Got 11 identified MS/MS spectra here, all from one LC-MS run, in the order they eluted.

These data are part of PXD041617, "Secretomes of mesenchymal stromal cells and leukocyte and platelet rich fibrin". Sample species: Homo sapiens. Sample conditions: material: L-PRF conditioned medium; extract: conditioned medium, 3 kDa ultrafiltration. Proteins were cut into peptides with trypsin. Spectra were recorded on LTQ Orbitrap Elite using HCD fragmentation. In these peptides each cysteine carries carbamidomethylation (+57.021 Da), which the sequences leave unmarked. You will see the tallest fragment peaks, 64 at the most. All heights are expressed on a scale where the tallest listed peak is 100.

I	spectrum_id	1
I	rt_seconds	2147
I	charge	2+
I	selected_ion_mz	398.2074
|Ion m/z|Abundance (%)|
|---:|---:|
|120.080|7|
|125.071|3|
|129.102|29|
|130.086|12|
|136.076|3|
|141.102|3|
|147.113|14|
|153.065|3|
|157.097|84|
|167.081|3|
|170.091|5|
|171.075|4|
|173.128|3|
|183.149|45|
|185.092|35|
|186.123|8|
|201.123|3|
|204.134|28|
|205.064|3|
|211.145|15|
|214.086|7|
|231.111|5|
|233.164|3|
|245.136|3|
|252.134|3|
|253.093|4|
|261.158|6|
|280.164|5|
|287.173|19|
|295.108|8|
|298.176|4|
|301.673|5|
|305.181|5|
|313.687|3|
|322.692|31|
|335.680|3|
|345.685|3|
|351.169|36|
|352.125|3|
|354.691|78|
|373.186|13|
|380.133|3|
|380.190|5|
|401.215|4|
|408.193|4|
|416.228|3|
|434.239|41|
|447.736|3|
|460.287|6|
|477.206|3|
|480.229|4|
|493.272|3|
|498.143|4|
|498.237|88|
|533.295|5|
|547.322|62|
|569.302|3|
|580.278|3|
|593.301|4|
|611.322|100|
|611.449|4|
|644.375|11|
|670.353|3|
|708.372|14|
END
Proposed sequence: SPLFM[+15.9949]GK
Certainty: 99%
Other possibilities: none in contention
Modifications: oxidation on M5; Error: +0.7 ppm; Bonds covered: 6 of 6; Protein match: Alpha-1-antitrypsin (SERPINA1, P01009); Taxon: Homo sapiens; Stretches of unproven order: none
Identified fragments:
y1 147.11
y2 204.13
y3 351.17
y4 498.24
y5 611.32
y6 708.37
y6++ 354.69
b2 185.09
b3 298.18
y1-H2O 129.10
y1-NH3 130.09
y2-H2O 186.12
y3-CH4SO 287.17
y4-CH4SO 434.24
y4-H2O 480.23
y5-CH4SO 547.32
y6-CH4SO 644.38
y6-CH4SO++ 322.69
b2-H2O 167.08
b3-H2O 280.16
a2 157.10
int(PL-CO) 183.15
int(M[+15.9949]G) 205.06
int(PL) 211.15
int(LF-CO) 233.16
int(LF) 261.16
int(LFM[+15.9949]) 408.19
Imm-F 120.08

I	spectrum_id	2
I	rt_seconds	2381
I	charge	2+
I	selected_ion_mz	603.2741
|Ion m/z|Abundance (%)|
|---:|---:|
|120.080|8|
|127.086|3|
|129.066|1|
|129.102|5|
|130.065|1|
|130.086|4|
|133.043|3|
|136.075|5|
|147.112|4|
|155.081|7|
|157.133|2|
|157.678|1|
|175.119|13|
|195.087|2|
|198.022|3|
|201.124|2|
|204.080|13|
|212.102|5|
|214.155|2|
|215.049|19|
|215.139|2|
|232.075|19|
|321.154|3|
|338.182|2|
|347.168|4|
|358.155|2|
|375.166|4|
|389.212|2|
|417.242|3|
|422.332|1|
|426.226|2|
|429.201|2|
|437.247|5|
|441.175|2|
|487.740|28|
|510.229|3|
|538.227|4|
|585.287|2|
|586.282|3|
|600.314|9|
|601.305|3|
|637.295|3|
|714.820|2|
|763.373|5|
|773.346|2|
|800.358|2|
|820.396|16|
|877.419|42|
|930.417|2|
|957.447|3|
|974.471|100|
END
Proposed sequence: ACPGGYYVYR
Certainty: 99%
Other possibilities: none in contention
Modifications: only the fixed ones; Error: +0.1 ppm; Bonds covered: 8 of 9; Protein match: Oncoprotein-induced transcript 3 protein (OIT3, Q8WWZ8); Taxon: Homo sapiens; Stretches of unproven order: A1-C2
Identified fragments:
y1 175.12
y2 338.18
y3 437.25
y4 600.31
y5 763.37
y6 820.40
y7 877.42
y8 974.47
y8++ 487.74
b2 232.08
y2-NH3 321.15
y8-NH3 957.45
a2 204.08
int(PG-CO) 127.09
int(PG) 155.08
int(PGG) 212.10
int(PGGY) 375.17
int(GGYY) 441.18
int(PGGYY) 538.23
int(PGGYYV) 637.30
Imm-C(cam) 133.04
Imm-Y 136.08

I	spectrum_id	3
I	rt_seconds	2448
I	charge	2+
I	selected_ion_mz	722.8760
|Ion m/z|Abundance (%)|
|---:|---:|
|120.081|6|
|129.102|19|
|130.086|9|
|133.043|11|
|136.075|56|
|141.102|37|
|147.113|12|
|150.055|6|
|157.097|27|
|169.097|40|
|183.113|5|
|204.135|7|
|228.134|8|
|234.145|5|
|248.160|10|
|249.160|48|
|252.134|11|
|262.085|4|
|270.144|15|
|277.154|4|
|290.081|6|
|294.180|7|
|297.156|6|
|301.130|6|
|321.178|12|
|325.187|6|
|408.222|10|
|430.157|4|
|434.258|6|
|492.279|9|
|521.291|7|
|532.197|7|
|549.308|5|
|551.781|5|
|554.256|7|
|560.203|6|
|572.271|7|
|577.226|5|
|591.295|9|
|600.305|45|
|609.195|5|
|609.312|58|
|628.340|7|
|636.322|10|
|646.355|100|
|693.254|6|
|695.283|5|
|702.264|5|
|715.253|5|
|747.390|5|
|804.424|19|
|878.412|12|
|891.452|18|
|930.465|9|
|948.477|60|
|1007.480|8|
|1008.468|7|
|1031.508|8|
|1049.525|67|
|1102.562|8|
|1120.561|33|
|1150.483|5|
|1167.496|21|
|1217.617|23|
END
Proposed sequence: VGAPATGSGTPGPFTK
Certainty: 99%
Other possibilities: none in contention
Modifications: none; Error: +1.1 ppm; Bonds covered: 12 of 15; Protein match: Chitotriosidase-1 (CHIT1, Q13231); Taxon: Homo sapiens; Stretches of unproven order: V1-G2, G9-T10, P13-F14
Identified fragments:
y1 147.11
y2 248.16
y4 492.28
y5 549.31
y6 646.36
y8 804.42
y9 891.45
y10 948.48
y11 1049.53
y12 1120.56
y13 1217.62
y13++ 609.31
b2 157.10
b3 228.13
b4 325.19
y1-NH3 130.09
y6-H2O 628.34
y10-H2O 930.47
y11-H2O 1031.51
y12-H2O++ 551.78
y13-H2O++ 600.31
y14-NH3++ 636.32
a2 129.10
int(AP-CO) 141.10
int(AP) 169.10
int(PGP) 252.13
int(PAT) 270.14
int(GAPA) 297.16
Imm-F 120.08

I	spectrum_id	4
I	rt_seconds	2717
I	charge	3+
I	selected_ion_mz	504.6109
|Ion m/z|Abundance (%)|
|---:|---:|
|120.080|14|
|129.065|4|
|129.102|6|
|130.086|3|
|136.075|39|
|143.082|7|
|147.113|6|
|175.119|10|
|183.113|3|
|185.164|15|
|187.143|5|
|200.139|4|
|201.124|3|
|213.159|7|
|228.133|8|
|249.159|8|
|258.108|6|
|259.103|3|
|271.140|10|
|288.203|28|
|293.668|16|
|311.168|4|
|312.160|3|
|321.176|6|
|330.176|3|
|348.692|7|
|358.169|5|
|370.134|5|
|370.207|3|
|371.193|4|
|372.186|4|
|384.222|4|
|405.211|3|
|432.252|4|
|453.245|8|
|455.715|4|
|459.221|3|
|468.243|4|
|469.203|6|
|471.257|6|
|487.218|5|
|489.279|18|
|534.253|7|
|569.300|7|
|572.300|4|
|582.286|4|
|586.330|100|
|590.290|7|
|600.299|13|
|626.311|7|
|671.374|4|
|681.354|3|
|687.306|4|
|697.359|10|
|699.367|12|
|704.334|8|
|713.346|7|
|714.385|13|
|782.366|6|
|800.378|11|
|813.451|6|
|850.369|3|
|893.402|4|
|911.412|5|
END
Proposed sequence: VVESGGGLVQPGGSLR
Certainty: 90%
Other possibilities: none in contention
Modifications: none; Error: +0.3 ppm; Bonds covered: 7 of 15; Stretches of unproven order: V1-L8, G13-S14
Identified fragments:
y1 175.12
y2 288.20
y4 432.25
y5 489.28
y6 586.33
y6++ 293.67
y7 714.39
y8 813.45
b8 699.37
y6-NH3 569.30
y7-NH3 697.36
y7-H2O++ 348.69
b8-H2O 681.35
a8 671.37
int(SL-H2O) 183.11
int(LV-CO) 185.16
int(VQ-CO) 200.14
int(SL) 201.12
int(LV) 213.16
int(VQ) 228.13
int(SGGG) 259.10
Likely co-fragmented peptide: AAQVTIQSSGTFSSK [z=3] - b2 143.08, y1 147.11, b3 271.14, y3 321.18, b4 370.21, y4 468.24, b5 471.26, y6 626.31, y7 713.35, y8 800.38

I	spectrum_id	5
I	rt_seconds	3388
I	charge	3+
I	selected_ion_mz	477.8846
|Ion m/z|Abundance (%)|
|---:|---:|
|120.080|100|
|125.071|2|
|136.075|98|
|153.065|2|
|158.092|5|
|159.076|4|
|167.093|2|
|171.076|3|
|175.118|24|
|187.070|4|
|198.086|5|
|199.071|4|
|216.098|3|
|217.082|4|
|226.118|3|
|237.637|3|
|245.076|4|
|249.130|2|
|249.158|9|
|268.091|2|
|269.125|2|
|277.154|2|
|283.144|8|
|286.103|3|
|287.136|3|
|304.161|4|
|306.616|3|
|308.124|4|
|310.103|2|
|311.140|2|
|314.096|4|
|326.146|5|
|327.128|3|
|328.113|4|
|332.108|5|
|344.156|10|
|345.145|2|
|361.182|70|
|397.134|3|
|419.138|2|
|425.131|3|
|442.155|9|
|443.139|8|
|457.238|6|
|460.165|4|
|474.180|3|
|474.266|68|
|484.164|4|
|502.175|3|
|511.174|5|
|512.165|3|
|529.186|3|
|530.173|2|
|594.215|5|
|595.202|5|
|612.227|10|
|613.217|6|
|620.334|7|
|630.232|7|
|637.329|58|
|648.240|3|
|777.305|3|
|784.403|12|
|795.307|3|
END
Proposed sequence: QSEDSTFYLGER
Certainty: 99%
Other possibilities: none in contention
Modifications: none; Error: +0.4 ppm; Bonds covered: 8 of 11; Protein match: Ceruloplasmin (CP, P00450); Taxon: Homo sapiens; Stretches of unproven order: Q1-S2, E3-D4, S5-T6
Identified fragments:
y1 175.12
y2 304.16
y3 361.18
y4 474.27
y4++ 237.64
y5 637.33
y6 784.40
b2 216.10
b4 460.17
b6 648.24
b7 795.31
y1-NH3 158.09
y2-NH3 287.14
y3-NH3 344.16
y4-NH3 457.24
b2-H2O 198.09
b2-NH3 199.07
b3-H2O 327.13
b3-NH3 328.11
b4-H2O 442.16
b4-NH3 443.14
b5-H2O 529.19
b5-NH3 530.17
b6-H2O 630.23
b7-H2O 777.31
int(GE-CO) 159.08
int(GE) 187.07
int(SE) 217.08
int(ED) 245.08
int(YL-CO) 249.16
int(YL) 277.15
int(FY-CO) 283.14
int(FY) 311.14
int(SED-H2O) 314.10
int(SED) 332.11
int(SEDS) 419.14
Imm-F 120.08
Imm-Y 136.08

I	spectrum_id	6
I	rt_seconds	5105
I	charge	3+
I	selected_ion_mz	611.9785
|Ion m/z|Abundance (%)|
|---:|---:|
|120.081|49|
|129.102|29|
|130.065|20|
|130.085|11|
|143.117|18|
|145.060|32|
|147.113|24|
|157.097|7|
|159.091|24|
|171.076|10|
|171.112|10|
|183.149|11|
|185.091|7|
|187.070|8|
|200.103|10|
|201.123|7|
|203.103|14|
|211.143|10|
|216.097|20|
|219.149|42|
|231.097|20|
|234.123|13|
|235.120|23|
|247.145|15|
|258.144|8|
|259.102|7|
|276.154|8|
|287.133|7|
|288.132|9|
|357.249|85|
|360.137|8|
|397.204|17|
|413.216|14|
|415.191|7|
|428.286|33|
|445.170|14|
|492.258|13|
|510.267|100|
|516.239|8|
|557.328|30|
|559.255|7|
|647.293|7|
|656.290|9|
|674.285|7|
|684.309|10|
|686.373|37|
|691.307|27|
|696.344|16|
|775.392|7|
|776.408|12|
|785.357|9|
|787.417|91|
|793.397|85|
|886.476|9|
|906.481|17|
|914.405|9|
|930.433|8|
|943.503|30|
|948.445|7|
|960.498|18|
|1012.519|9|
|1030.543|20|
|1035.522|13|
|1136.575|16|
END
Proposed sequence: VFSNGADLSGVTEEAPLK
Certainty: 99%
Other possibilities: none in contention
Modifications: none; Error: -1.1 ppm; Bonds covered: 11 of 17; Protein match: Alpha-1-antitrypsin (SERPINA1, P01009); Taxon: Homo sapiens; Stretches of unproven order: V1-F2, S3-D7, P16-L17
Identified fragments:
y1 147.11
y3 357.25
y4 428.29
y5 557.33
y6 686.37
y7 787.42
y8 886.48
y9 943.50
y10 1030.54
b2 247.15
b7 691.31
b10 948.45
y1-H2O 129.10
y1-NH3 130.09
y10-H2O 1012.52
b6-NH3 559.26
b7-NH3 674.29
b10-H2O 930.43
a2 219.15
int(SG) 145.06
int(GV) 157.10
int(PL-CO) 183.15
int(AD) 187.07
int(LS) 201.12
int(TE-CO) 203.10
int(PL) 211.14
int(TE) 231.10
int(LSG) 258.14
int(SNG) 259.10
Imm-F 120.08

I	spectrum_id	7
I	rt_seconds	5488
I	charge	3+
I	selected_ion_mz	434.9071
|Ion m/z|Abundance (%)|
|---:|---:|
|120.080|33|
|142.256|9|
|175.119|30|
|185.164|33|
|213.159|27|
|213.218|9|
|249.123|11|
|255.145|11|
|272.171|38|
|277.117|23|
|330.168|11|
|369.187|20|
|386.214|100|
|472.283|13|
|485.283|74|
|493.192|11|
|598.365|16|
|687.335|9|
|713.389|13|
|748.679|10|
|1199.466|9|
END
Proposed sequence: VLFETDLVNPR
Certainty: 99%
Other possibilities: none in contention
Modifications: none; Error: +1.2 ppm; Bonds covered: 7 of 10; Protein match: Nidogen-1 (NID1, P14543); Taxon: Homo sapiens; Stretches of unproven order: V1-L2, F3-T5
Identified fragments:
y1 175.12
y2 272.17
y3 386.21
y4 485.28
y5 598.37
y6 713.39
b2 213.16
y2-NH3 255.15
y3-NH3 369.19
b6-H2O 687.34
a2 185.16
int(FE-CO) 249.12
int(FE) 277.12
int(FETD) 493.19
Imm-F 120.08

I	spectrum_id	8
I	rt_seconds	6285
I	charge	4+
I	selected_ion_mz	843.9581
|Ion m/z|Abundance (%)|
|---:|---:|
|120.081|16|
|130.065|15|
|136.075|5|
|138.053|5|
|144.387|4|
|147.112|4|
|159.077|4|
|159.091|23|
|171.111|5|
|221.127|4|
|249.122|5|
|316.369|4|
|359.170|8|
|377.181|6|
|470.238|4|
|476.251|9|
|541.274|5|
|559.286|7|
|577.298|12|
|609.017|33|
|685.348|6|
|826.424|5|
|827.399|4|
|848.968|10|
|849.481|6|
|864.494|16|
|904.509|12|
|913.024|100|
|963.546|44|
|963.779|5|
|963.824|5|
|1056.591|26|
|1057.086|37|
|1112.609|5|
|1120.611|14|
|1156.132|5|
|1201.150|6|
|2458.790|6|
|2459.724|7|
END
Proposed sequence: FTQVTPTSLSAQWTPPNVQLTGYRVRVTPK
Certainty: 90%
Other possibilities: none in contention
Modifications: none; Error: +1.3 ppm; Bonds covered: 11 of 29; Protein match: Fibronectin (FN1, P02751); Taxon: Homo sapiens; Stretches of unproven order: F1-T2, P6-S10, P16-P29
Identified fragments:
y1 147.11
y15++ 864.49
y16++ 913.02
y16+++ 609.02
y17++ 963.55
y18++ 1056.59
y19++ 1120.61
y20++ 1156.13
b2 249.12
b3 377.18
b4 476.25
b5 577.30
y16-NH3++ 904.51
b3-H2O 359.17
b5-H2O 559.29
a2 221.13
int(SA) 159.08
Imm-F 120.08
Imm-Y 136.08
Imm-W 159.09
y18++ isotope 1057.09

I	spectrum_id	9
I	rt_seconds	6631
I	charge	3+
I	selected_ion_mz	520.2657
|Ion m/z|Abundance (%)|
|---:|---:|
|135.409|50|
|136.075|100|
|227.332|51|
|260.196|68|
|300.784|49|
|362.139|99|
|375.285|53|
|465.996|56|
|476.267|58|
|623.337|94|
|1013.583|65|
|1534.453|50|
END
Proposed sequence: TMEIYVAQFSEIK
Certainty: 90%
Other possibilities: none in contention
Modifications: none; Error: +0.2 ppm; Bonds covered: 4 of 12; Protein match: Bridging integrator 2 (BIN2, Q9UBW5); Taxon: Homo sapiens; Stretches of unproven order: T1-E3, I4-Q8, S10-E11, I12-K13
Identified fragments:
y2 260.20
y4 476.27
y5 623.34
b3 362.14
Imm-Y 136.08

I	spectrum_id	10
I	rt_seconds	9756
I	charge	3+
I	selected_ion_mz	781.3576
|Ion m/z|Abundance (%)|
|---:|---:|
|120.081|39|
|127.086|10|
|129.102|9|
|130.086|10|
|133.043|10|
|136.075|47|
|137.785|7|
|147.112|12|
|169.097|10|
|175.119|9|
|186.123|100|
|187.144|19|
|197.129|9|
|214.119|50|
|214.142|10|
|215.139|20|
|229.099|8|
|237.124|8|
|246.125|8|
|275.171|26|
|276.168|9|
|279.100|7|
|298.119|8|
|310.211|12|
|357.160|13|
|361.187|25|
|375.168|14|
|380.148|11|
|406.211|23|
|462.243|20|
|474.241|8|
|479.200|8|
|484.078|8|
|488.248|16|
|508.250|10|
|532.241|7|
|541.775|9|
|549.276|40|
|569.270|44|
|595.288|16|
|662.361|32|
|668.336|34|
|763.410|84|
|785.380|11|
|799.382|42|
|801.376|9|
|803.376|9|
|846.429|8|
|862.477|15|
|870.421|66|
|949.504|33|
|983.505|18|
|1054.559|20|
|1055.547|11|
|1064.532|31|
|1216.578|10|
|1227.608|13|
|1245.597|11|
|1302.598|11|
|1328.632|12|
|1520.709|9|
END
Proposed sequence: NVFFSPMSMSCALAMVYMGAK
Certainty: 99%
Other possibilities: none in contention
Modifications: only the fixed ones; Error: +3.1 ppm; Bonds covered: 12 of 20; Protein match: Serpin B6 (SERPINB6, P35237); Taxon: Homo sapiens; Stretches of unproven order: N1-V2, P6-A12, G19-A20
Identified fragments:
y1 147.11
y3 275.17
y4 406.21
y5 569.27
y6 668.34
y7 799.38
y8 870.42
y9 983.51
b2 214.12
b3 361.19
b4 508.25
b5 595.29
y1-H2O 129.10
y1-NH3 130.09
a2 186.12
int(PM) 229.10
Imm-F 120.08
Imm-C(cam) 133.04
Imm-Y 136.08

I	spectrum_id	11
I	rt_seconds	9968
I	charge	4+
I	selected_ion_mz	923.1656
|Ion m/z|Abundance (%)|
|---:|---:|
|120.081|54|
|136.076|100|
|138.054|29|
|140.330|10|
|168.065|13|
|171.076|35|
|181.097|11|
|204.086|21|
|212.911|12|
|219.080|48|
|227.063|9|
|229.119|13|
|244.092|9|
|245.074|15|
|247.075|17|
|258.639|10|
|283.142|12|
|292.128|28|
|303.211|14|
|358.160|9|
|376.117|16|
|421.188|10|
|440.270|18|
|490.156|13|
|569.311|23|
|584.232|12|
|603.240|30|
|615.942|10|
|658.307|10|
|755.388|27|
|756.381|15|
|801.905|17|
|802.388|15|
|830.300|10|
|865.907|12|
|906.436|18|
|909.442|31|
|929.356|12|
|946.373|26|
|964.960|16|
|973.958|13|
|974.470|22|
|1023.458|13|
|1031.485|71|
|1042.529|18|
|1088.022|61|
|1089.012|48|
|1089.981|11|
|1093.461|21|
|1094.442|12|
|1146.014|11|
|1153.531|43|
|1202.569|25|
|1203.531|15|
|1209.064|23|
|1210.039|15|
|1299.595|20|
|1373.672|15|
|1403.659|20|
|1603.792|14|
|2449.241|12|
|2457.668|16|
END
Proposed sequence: DMENLEDVFYQMIDESQSLSLCGMVWEHRK
Certainty: 99%
Other possibilities: none in contention
Modifications: only the fixed ones; Error: +0.7 ppm; Bonds covered: 18 of 29; Protein match: Complement factor B (CFB, P00751); Taxon: Homo sapiens; Stretches of unproven order: D1-M2, E6-V8, Y10-Q11, S16-Q17, S18-L21, G23-V25, R29-K30
Identified fragments:
y2 303.21
y3 440.27
y4 569.31
y5 755.39
y8 1042.53
y9 1202.57
y13++ 801.91
y15++ 909.44
y16++ 973.96
y17++ 1031.49
y18++ 1088.02
y19++ 1153.53
b2 247.08
b3 376.12
b4 490.16
b5 603.24
b8 946.37
b9 1093.46
y16-H2O++ 964.96
y20-NH3++ 1209.06
b7-NH3 830.30
b8-NH3 929.36
a2 219.08
int(ID) 229.12
int(EN) 244.09
int(ED) 245.07
int(YQ) 292.13
int(LED) 358.16
Imm-F 120.08
Imm-Y 136.08